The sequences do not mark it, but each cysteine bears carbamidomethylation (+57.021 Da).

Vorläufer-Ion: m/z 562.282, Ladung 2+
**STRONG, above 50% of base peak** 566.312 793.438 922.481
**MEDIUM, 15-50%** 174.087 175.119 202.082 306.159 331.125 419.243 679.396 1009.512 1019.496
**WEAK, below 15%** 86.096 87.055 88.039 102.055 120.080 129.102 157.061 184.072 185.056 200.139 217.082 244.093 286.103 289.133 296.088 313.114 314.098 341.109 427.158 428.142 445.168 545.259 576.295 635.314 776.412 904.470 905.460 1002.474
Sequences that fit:
1. NSENIFLMR (0.99)
Modifications: none | Bonds covered: 8 of 8
Fragment matches:
mz,ion
86.096,Imm-L/I
87.055,a1
102.055,Imm-E
120.080,Imm-F
174.087,a2
175.119,y1
184.072,b2-H2O
185.056,b2-NH3
202.082,b2
217.082,int(SE)
244.093,int(EN)
289.133,y2-NH3
306.159,y2
313.114,b3-H2O
314.098,b3-NH3
331.125,b3
419.243,y3
427.158,b4-H2O
428.142,b4-NH3
445.168,b4
566.312,y4
679.396,y5
776.412,y6-NH3
793.438,y6
904.470,y7-H2O
905.460,y7-NH3
922.481,y7
1009.512,y8

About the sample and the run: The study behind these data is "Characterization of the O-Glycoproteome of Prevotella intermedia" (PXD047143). Sampled organism(s): Prevotella intermedia ATCC 25611 = DSM 20706. The sample: strain: ATCC 25611. enzyme=trypsin. MS used: Orbitrap Fusion Lumos.